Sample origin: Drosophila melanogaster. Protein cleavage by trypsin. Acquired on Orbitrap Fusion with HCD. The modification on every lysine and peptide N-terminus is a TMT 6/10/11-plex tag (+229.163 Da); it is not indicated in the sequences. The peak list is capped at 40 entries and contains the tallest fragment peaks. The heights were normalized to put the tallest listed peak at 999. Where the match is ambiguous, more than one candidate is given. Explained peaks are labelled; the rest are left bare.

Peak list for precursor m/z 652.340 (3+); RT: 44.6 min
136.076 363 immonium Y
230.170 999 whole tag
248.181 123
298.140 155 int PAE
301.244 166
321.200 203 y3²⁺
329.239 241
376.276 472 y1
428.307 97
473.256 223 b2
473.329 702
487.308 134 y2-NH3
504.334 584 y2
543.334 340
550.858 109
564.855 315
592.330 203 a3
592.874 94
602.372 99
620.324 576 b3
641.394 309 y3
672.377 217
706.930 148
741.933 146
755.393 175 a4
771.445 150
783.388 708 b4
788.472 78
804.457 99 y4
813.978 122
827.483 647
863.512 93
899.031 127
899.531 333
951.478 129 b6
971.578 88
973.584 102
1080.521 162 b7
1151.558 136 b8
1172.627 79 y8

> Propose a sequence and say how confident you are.
ENFYPAEAYHQK (99%)

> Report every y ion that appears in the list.
y1, y2, y3, y4 and y8.